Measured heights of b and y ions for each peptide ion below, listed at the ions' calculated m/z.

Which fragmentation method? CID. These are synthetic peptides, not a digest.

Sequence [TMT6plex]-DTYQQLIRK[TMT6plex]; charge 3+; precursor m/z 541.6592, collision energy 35
#1 peak(639.89, 999) y8^2
#2 peak(376.28, 500) y1
#3 peak(609.31, 500) b3
#4 peak(345.20, 340) b1
#5 peak(865.43, 295) b5
#6 peak(737.37, 272) b4
#7 peak(589.37, 227) y7^2
#8 peak(446.24, 204) b2
#9 peak(624.35, 182) b8^2
#10 peak(978.51, 136) b6
#11 peak(379.78, 68) y4^2
#12 peak(507.83, 68) y6^2
#13 peak(645.46, 68) y3
#14 peak(323.23, 45) y3^2
#15 peak(443.81, 45) y5^2
#16 peak(1091.59, 45) b7
#17 peak(188.64, 23) y1^2

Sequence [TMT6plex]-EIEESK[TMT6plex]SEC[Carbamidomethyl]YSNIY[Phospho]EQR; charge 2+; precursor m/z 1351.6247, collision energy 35
#1 peak(1312.50, 999) y9
#2 peak(730.38, 260) b4
#3 peak(1390.75, 260) b8
#4 peak(1172.52, 250) y16^2
#5 peak(1174.67, 240) b6
#6 peak(1264.57, 210) b16^2
#7 peak(1528.58, 180) y11
#8 peak(601.34, 150) b3
#9 peak(989.41, 140) y7
#10 peak(1152.47, 140) y8
#11 peak(1713.84, 140) b10
#12 peak(1261.70, 110) b7
#13 peak(1972.87, 90) y13
#14 peak(1914.92, 80) b12
#15 peak(472.30, 70) b2
#16 peak(675.25, 70) y4
#17 peak(817.41, 70) b5
#18 peak(902.38, 70) y6
#19 peak(957.96, 70) b12^2
#20 peak(1014.50, 70) b13^2
#21 peak(1051.46, 70) y14^2
#22 peak(788.33, 60) y5
#23 peak(1550.78, 60) b9
#24 peak(1800.87, 60) b11
#25 peak(986.94, 50) y13^2
#26 peak(1136.02, 50) b14^2
#27 peak(1200.54, 40) b15^2
#28 peak(1441.55, 30) y10
#29 peak(1885.84, 30) y12
#30 peak(432.22, 20) y3
#31 peak(900.94, 20) b11^2
#32 peak(943.42, 20) y12^2
#33 peak(1115.98, 20) y15^2
#34 peak(857.42, 10) b10^2

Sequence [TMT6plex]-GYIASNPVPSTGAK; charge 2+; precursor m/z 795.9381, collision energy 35
#1 peak(560.30, 999) y6
#2 peak(1031.57, 999) b8
#3 peak(835.45, 490) b6
#4 peak(756.43, 210) y8
#5 peak(721.41, 180) b5
#6 peak(932.50, 180) b7
#7 peak(376.22, 160) y4
#8 peak(634.38, 140) b4
#9 peak(563.34, 130) b3
#10 peak(1028.54, 90) y11
#11 peak(1215.66, 80) b10
#12 peak(450.26, 70) b2
#13 peak(957.50, 60) y10
#14 peak(1444.76, 60) b13
#15 peak(463.25, 50) y5
#16 peak(870.47, 40) y9
#17 peak(1141.62, 40) y12
#18 peak(287.19, 30) b1
#19 peak(659.37, 30) y7
#20 peak(1316.70, 30) b11
#21 peak(1373.73, 30) b12
#22 peak(275.17, 20) y3
#23 peak(571.31, 20) y12^2
#24 peak(652.85, 20) y13^2
#25 peak(1128.63, 20) b9
#26 peak(1304.68, 10) y13

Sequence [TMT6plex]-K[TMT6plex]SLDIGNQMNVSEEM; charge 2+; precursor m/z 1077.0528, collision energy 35
#1 peak(902.57, 999) b4
#2 peak(780.43, 918) b10^2
#3 peak(829.97, 693) b11^2
#4 peak(1002.53, 530) b14^2
#5 peak(657.89, 449) b8^2
#6 peak(1015.66, 347) b5
#7 peak(938.01, 326) b13^2
#8 peak(873.48, 204) b12^2
#9 peak(723.41, 184) b9^2
#10 peak(1186.72, 184) b7
#11 peak(1314.78, 184) b8
#12 peak(587.43, 163) b1
#13 peak(1445.82, 163) b9
#14 peak(594.24, 122) y5
#15 peak(787.54, 102) b3
#16 peak(1251.53, 102) y11
#17 peak(674.46, 82) b2
#18 peak(1559.86, 82) b10
#19 peak(967.39, 41) y8
#20 peak(1658.93, 41) b11
#21 peak(708.29, 20) y6
#22 peak(839.33, 20) y7

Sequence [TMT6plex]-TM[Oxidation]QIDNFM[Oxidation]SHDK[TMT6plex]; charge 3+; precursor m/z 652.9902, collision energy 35
#1 peak(562.27, 999) y7^2
#2 peak(491.30, 555) y2
#3 peak(834.42, 555) b5
#4 peak(376.28, 333) y1
#5 peak(619.79, 333) y8^2
#6 peak(715.39, 333) y4
#7 peak(314.68, 222) y3^2
#8 peak(358.20, 222) y4^2
#9 peak(628.36, 222) y3
#10 peak(791.35, 222) b11^2
#11 peak(505.25, 111) y6^2
#12 peak(719.40, 111) b4
#13 peak(948.47, 111) b6

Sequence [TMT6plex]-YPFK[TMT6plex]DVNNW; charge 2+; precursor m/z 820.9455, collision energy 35
#1 peak(718.90, 999) b8^2
#2 peak(555.32, 589) b5^2
#3 peak(1248.66, 549) y8
#4 peak(393.23, 210) b1
#5 peak(661.88, 200) b7^2
#6 peak(604.86, 80) b6^2
#7 peak(624.83, 50) y8^2
#8 peak(1004.54, 40) y6
#9 peak(1109.64, 40) b5
#10 peak(497.81, 30) b4^2
#11 peak(1208.71, 30) b6
#12 peak(637.35, 20) b3
#13 peak(994.61, 20) b4
#14 peak(1151.60, 20) y7
#15 peak(1322.75, 20) b7

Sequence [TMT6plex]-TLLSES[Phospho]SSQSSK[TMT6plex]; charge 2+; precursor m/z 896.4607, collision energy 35
#1 peak(852.46, 999) y6
#2 peak(376.28, 480) y1
#3 peak(557.39, 360) b3
#4 peak(773.46, 320) b5
#5 peak(444.30, 270) b2
#6 peak(550.34, 170) y3
#7 peak(644.42, 170) b4
#8 peak(765.43, 150) y5
#9 peak(1235.54, 150) y9
#10 peak(463.31, 140) y2
#11 peak(1019.46, 130) y7
#12 peak(331.22, 110) b1
#13 peak(678.40, 110) y4
#14 peak(731.36, 90) y11^2
#15 peak(1348.62, 80) y10
#16 peak(1416.65, 80) b11
#17 peak(426.73, 50) y6^2
#18 peak(618.27, 50) y9^2
#19 peak(1242.58, 50) b9
#20 peak(1461.70, 50) y11
#21 peak(574.76, 30) y8^2
#22 peak(1027.49, 20) b7
#23 peak(1114.52, 20) b8
#24 peak(1148.50, 20) y8
#25 peak(940.46, 10) b6

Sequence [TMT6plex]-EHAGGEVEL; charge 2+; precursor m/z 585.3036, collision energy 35
#1 peak(519.76, 999) b8^2
#2 peak(455.24, 340) b7^2
#3 peak(405.70, 160) b6^2
#4 peak(406.20, 110) y8^2
#5 peak(567.31, 110) b3
#6 peak(909.46, 100) b7
#7 peak(810.39, 70) b6
#8 peak(496.27, 40) b2
#9 peak(811.39, 40) y8
#10 peak(546.28, 20) y5
#11 peak(261.14, 10) y2
#12 peak(341.18, 10) b5^2
#13 peak(360.21, 10) y3
#14 peak(603.30, 10) y6
#15 peak(624.33, 10) b4
#16 peak(674.34, 10) y7
#17 peak(681.35, 10) b5

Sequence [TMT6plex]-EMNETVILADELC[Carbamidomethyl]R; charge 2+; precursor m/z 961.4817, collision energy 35
#1 peak(577.28, 999) y4
#2 peak(1046.54, 719) b7
#3 peak(1345.69, 709) b10
#4 peak(933.45, 679) b6
#5 peak(876.42, 480) y7
#6 peak(1189.62, 450) y10
#7 peak(834.39, 440) b5
#8 peak(733.34, 410) b4
#9 peak(989.51, 390) y8
#10 peak(1159.62, 390) b8
#11 peak(763.34, 250) y6
#12 peak(1088.58, 230) y9
#13 peak(1563.75, 220) y13
#14 peak(448.23, 210) y3
#15 peak(359.21, 200) b1
#16 peak(1230.66, 200) b9
#17 peak(1432.71, 200) y12
#18 peak(604.30, 170) b3
#19 peak(692.30, 150) y5
#20 peak(490.25, 140) b2
#21 peak(1318.67, 130) y11
#22 peak(1474.73, 130) b11
#23 peak(1747.84, 80) b13
#24 peak(1587.81, 50) b12
#25 peak(335.15, 20) y2
#26 peak(544.79, 10) y9^2

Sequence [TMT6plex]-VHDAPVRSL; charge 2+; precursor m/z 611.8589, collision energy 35
#1 peak(581.32, 999) b3
#2 peak(642.39, 959) y6
#3 peak(894.48, 140) y8
#4 peak(329.24, 90) b1
#5 peak(502.80, 90) b7^2
#6 peak(652.36, 90) b4
#7 peak(757.42, 60) y7
#8 peak(571.36, 50) y5
#9 peak(424.75, 40) b6^2
#10 peak(466.30, 40) b2
#11 peak(546.31, 30) b8^2
#12 peak(375.24, 20) y3
#13 peak(447.74, 20) y8^2
#14 peak(848.48, 20) b6

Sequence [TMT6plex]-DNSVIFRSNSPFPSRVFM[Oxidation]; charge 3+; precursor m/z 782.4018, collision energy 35
#1 peak(645.34, 999) b4
#2 peak(797.41, 750) b12^2
#3 peak(675.35, 500) b10^2
#4 peak(758.42, 500) b5
#5 peak(1001.00, 500) y17^2
#6 peak(531.30, 250) b7^2
#7 peak(631.84, 250) b9^2
#8 peak(642.81, 250) y11^2
#9 peak(752.38, 250) y6
#10 peak(905.49, 250) b6
#11 peak(996.50, 250) y8